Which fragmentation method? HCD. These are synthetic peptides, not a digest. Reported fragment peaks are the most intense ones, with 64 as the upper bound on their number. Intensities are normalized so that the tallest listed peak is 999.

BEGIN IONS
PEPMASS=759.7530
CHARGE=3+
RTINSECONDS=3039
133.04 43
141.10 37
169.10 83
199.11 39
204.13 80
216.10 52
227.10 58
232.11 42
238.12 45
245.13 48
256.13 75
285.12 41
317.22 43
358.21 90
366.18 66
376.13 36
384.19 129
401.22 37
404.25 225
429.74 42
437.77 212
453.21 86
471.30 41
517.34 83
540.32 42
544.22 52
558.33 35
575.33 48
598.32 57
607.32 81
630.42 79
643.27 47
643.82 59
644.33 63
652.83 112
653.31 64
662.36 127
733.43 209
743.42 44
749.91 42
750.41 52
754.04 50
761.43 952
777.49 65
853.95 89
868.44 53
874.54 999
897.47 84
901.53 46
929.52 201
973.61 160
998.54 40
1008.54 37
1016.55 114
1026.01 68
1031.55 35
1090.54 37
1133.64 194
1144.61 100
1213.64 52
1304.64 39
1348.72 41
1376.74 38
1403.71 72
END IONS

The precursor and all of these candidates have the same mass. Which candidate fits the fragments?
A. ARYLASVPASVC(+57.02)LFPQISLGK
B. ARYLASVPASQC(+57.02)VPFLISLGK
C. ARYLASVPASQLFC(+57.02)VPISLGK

B. Compare the matched b and y ions: 11 for A, 21 for B and 13 for C.

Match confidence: 99%
Peak identities: 874.54: y(8)+, 761.43: b(7)+, 404.25: y(4)+, 437.77: y(8)++, 733.43: a(7)+, 929.52: b(9)+, 1133.64: y(10)+, 973.61: y(9)+, 384.19: internal PASQ, 662.36: b(6)+, 1016.55: b(10)+, 652.83: b(12)++, 1144.61: b(11)+, 358.21: internal PFL, 517.34: y(5)+, 169.10: internal PA, 204.13: y(2)+, 630.42: y(6)+, 256.13: internal PAS, 1403.71: b(13)+, 777.49: y(7)+, 643.82: b(12)-H2O++, 216.10: internal SQ, 750.41: y(14)-H2O++ 13C, 544.22: internal PASQC(+57.02), 575.33: b(5)+, 245.13: internal PF, 901.53: a(9)+, 238.12: internal PAS-H2O, 743.42: b(7)-H2O+, 133.04: imm. C(cam), 317.22: y(3)+, 429.74: b(8)++, 749.91: y(14)-H2O++, 471.30: internal PFLI, 1348.72: y(12)+, 998.54: b(10)-H2O+, 1304.64: b(12)+, 141.10: internal PA-CO